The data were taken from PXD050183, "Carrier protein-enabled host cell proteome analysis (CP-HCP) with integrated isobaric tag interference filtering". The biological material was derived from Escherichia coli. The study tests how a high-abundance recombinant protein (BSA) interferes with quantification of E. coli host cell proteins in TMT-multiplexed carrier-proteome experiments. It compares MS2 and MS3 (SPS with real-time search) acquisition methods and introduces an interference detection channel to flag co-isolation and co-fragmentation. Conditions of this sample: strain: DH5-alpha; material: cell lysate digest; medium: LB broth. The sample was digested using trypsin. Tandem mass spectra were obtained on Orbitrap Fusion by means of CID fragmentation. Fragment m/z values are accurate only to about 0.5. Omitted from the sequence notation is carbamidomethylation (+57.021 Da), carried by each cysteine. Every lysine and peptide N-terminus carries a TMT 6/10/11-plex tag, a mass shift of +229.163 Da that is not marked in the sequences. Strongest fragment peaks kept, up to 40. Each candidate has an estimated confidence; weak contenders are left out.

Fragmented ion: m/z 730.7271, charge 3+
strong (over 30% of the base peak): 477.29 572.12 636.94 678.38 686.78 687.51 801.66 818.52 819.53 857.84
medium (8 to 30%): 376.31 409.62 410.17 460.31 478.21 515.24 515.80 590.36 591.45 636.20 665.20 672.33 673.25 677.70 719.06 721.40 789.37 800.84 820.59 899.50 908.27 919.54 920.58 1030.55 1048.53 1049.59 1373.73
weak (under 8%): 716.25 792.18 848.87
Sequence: DDHGFLDIETPMLTK [very strong, 99%]
PTMs: only the fixed ones; Molecular formula: C92[13C]8H158N20[15N]2O30S; Calculated mass: 2189.1444 Da; Explained intensity: 48%; Bonds covered: 8 of 14; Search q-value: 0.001; Neutral mass: 2189.159 Da; Cleavage: one end was not made by the enzyme
Labelled peaks: 376.31: y1, 477.29: y2, 515.24: b7 2+, 572.12: b8 2+, 590.36: y3, 591.45: y3 isotope, 636.20: b9 2+ or b4-H2O, 686.78: b10 2+, 721.40: y4, 800.84: b12 2+, 818.52: y5, 857.84: b13 2+, 908.27: b14 2+, 919.54: y6, 920.58: y6 isotope, 1030.55: y7-H2O, 1048.53: y7